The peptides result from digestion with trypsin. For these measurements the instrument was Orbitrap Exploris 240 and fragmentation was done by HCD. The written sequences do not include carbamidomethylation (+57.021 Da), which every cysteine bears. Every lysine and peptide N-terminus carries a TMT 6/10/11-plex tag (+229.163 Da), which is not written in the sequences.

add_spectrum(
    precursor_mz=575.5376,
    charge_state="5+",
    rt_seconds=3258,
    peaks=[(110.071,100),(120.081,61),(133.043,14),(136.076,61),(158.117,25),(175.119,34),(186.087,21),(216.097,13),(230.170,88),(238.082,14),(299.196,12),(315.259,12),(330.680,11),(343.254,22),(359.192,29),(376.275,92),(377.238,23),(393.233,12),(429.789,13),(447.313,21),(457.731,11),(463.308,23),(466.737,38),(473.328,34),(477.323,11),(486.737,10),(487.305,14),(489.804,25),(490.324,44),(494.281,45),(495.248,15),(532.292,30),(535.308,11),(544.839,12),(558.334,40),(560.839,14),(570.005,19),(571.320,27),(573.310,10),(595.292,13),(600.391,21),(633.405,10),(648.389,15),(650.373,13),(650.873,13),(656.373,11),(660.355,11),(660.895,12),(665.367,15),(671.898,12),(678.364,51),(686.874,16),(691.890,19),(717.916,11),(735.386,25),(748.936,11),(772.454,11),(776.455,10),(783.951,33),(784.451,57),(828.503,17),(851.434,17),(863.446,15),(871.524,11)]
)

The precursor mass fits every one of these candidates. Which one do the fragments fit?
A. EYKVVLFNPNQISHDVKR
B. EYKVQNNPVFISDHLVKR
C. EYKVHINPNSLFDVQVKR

The answer is C. b and y ions matched to peaks: 2 for A, 2 for B and 9 for C.

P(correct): 0.99
Matched peaks: y1 +R at 175.119; y5++ at 429.789; y6++ +D at 487.305; y7++ +F at 560.839; y9++ +SL at 660.895; y10++ +N at 717.916; b4++ at 489.804; b5++ +H at 558.334; b7++ +IN at 671.898; a2 at 494.281; immonium H at 110.071; immonium F at 120.081; immonium Y at 136.076; intact tag at 230.170